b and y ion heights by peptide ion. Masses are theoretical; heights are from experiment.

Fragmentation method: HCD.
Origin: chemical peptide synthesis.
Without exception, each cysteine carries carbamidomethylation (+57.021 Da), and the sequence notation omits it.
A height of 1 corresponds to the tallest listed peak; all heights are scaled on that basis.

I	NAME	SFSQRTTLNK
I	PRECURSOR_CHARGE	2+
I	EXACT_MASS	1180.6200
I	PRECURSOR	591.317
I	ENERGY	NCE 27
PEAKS
1035.522 / 0.730 b9
947.527 / 0.530 y8
921.479 / 0.990 b8
860.495 / 0.100 y7
808.395 / 0.330 b7
732.436 / 0.100 y6
707.347 / 0.120 b6
606.299 / 0.170 b5
576.335 / 0.150 y5
547.801 / 0.210 y9 2+
518.265 / 0.080 b9 2+
475.287 / 0.100 y4
474.267 / 0.580 y8 2+
461.243 / 0.050 b8 2+
404.701 / 0.020 b7 2+
374.240 / 0.180 y3
322.140 / 0.100 b3
261.156 / 1.000 y2
235.108 / 0.490 b2
147.113 / 0.650 y1
$$$$

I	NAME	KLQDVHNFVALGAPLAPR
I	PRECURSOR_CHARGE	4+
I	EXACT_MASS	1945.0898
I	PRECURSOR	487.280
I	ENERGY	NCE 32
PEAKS
1152.616 / 0.040 b10
1081.579 / 0.030 b9
982.510 / 0.020 b8
835.442 / 0.020 b7
721.399 / 0.020 b6
697.383 / 0.090 b13 2+
681.404 / 0.100 y7
661.864 / 0.300 b12 2+
633.354 / 0.080 b11 2+
591.333 / 0.030 b17 3+
584.340 / 0.040 b5
576.812 / 0.680 b10 2+
553.346 / 0.830 y5
541.293 / 0.350 b9 2+
491.759 / 0.460 b8 2+
485.272 / 0.060 b4
456.293 / 0.550 y4
418.225 / 0.230 b7 2+
361.203 / 0.040 b6 2+
343.209 / 0.480 y3
277.176 / 1.000 y5 2+
272.172 / 0.120 y2
242.186 / 0.020 b2
175.119 / 0.100 y1
$$$$

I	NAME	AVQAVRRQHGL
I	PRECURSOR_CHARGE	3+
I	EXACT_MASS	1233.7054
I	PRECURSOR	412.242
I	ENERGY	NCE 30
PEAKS
582.341 / 1.000 y10 2+
523.802 / 0.020 b9 2+
469.277 / 0.100 b5
468.778 / 0.220 y8 2+
433.259 / 0.020 y7 2+
326.182 / 0.010 y3
$$$$

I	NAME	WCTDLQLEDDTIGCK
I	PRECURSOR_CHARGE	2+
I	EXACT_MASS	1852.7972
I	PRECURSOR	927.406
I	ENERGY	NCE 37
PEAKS
1507.694 / 0.050 y13
1406.647 / 0.040 y12
1291.620 / 0.060 y11
1178.536 / 0.060 y10
1161.488 / 0.190 b9
1050.477 / 0.290 y9
937.393 / 0.300 y8
808.351 / 0.310 y7
693.324 / 0.300 y6
676.276 / 0.040 b5
578.297 / 0.380 y5
563.192 / 0.040 b4
477.249 / 0.460 y4
364.165 / 1.000 y3
347.117 / 0.340 b2
307.143 / 0.370 y2
147.113 / 0.300 y1
$$$$

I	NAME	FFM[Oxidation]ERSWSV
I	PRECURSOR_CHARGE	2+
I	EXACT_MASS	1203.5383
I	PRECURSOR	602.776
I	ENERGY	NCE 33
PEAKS
1087.467 / 0.101 b8
1057.477 / 0.242 y8
1000.435 / 0.141 b7
910.409 / 1.000 y7
814.355 / 0.141 b6
763.373 / 0.505 y6
727.323 / 0.101 b5
634.331 / 0.182 y5
442.180 / 0.081 b3
295.144 / 0.212 b2
205.118 / 0.495 y2
118.086 / 0.263 y1
$$$$

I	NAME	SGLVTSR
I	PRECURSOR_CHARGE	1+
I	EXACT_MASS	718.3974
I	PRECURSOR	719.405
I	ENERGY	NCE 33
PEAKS
458.261 / 0.230 b5
363.199 / 0.130 y3
357.213 / 0.300 b4
262.151 / 0.100 y2
258.145 / 1.000 b3
175.119 / 0.680 y1
$$$$

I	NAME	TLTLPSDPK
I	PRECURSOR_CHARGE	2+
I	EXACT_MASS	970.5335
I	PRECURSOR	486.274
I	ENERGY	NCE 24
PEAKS
870.493 / 0.010 y8
757.409 / 1.000 y7
728.383 / 0.020 b7
656.361 / 0.160 y6
543.277 / 0.540 y5
429.271 / 0.030 b4
316.187 / 0.150 b3
272.142 / 0.020 y5 2+
244.166 / 0.440 y2
215.139 / 0.410 b2
$$$$

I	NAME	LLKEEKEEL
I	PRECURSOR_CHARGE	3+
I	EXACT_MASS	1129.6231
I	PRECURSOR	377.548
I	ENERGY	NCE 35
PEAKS
904.462 / 0.315 y7
776.367 / 0.589 y6
647.325 / 0.301 y5
613.356 / 0.082 b5
518.282 / 0.630 y4
509.277 / 0.137 y8 2+
500.271 / 0.452 b8 2+
484.313 / 0.096 b4
452.735 / 0.891 y7 2+
390.187 / 0.055 y3
371.229 / 0.315 b6 2+
355.270 / 0.027 b3
261.145 / 0.055 y2
227.175 / 0.096 b2
132.102 / 1.000 y1
$$$$

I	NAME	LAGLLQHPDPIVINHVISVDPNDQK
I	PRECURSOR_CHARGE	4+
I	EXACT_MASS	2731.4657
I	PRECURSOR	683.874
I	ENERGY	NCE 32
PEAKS
1365.676 / 0.030 y12
1254.720 / 0.030 b12
1251.633 / 0.030 y11
1155.652 / 0.010 b11
1114.574 / 0.090 y10
1069.055 / 0.030 y19 2+
1042.568 / 0.020 b10
1015.505 / 0.380 y9
1000.526 / 0.160 y18 2+
952.000 / 0.020 y17 2+
945.515 / 0.020 b9
902.421 / 0.190 y8
894.486 / 0.110 y16 2+
873.801 / 0.100 y24 3+
859.491 / 0.060 b16 2+
850.122 / 0.130 y23 3+
831.115 / 0.010 y22 3+
815.389 / 0.050 y7
793.420 / 0.030 y21 3+
789.418 / 0.040 y14 2+
733.436 / 0.020 b7
716.321 / 0.100 y6
713.039 / 0.040 y19 3+
684.406 / 0.060 b13 2+
627.864 / 0.020 b12 2+
626.320 / 0.070 y11 2+
601.294 / 1.000 y5
578.330 / 0.010 b11 2+
521.788 / 0.020 b10 2+
504.241 / 0.020 y4
390.198 / 0.060 y3
355.234 / 0.090 b4
275.171 / 0.180 y2
242.150 / 0.330 b3
185.128 / 0.470 b2
147.113 / 0.050 y1
$$$$

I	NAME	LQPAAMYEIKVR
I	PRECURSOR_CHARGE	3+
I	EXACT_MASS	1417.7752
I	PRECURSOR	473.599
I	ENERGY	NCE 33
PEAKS
1080.587 / 0.430 y9
1009.550 / 0.750 y8
938.513 / 0.480 y7
807.472 / 0.840 y6
644.409 / 0.470 y5
589.324 / 1.000 y10 2+
540.797 / 0.380 y9 2+
515.366 / 0.350 y4
505.279 / 0.390 y8 2+
469.760 / 0.180 y7 2+
404.240 / 0.170 y6 2+
402.282 / 0.250 y3
274.187 / 0.130 y2
258.187 / 0.080 y4 2+
242.150 / 0.670 b2
175.119 / 0.280 y1
$$$$

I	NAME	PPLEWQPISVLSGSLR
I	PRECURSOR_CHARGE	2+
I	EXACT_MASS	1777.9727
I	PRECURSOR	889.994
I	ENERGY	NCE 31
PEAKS
1471.790 / 0.057 y13
1342.748 / 0.171 y12
1156.668 / 0.229 y11
1028.610 / 1.000 y10
931.557 / 0.029 y9
841.467 / 0.143 y15 2+
818.473 / 0.114 y8
751.377 / 0.257 b6
731.441 / 0.029 y7
632.373 / 0.057 y6
623.319 / 0.143 b5
519.289 / 0.057 y5
437.239 / 0.314 b4
308.197 / 0.114 b3
195.113 / 0.029 b2
175.119 / 0.057 y1
$$$$

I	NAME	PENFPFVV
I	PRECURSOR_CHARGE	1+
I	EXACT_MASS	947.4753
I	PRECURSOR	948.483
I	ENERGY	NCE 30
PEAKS
831.404 / 0.130 b7
732.335 / 0.190 b6
608.344 / 0.200 y5
585.267 / 0.150 b5
488.214 / 0.560 b4
461.276 / 0.480 y4
341.146 / 1.000 b3
227.103 / 0.230 b2
$$$$

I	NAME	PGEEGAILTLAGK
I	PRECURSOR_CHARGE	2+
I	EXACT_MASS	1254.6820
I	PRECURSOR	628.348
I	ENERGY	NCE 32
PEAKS
1158.636 / 0.750 y12
1101.615 / 0.200 y11
972.572 / 0.500 y10
868.441 / 0.100 b9
843.530 / 0.750 y9
786.508 / 0.200 y8
767.393 / 0.200 b8
715.471 / 0.350 y7
654.309 / 0.350 b7
602.387 / 0.600 y6
541.225 / 0.350 b6
489.303 / 0.500 y5
470.188 / 0.100 b5
413.167 / 0.650 b4
388.255 / 0.350 y4
284.124 / 1.000 b3
275.171 / 0.600 y3
204.134 / 0.850 y2
155.081 / 1.000 b2
147.113 / 0.500 y1
$$$$

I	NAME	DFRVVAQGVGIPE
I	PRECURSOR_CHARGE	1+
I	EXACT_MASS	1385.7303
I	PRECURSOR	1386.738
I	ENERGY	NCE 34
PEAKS
1271.711 / 1.000 y12
1239.684 / 0.040 b12
1142.632 / 0.160 b11
1124.642 / 0.040 y11
1029.548 / 0.070 b10
972.526 / 0.030 b9
873.458 / 0.050 b8
816.436 / 0.080 b7
688.378 / 0.050 b6
617.341 / 0.060 b5
518.272 / 0.040 b4
419.204 / 0.100 b3
263.103 / 0.030 b2
245.113 / 0.100 y2
$$$$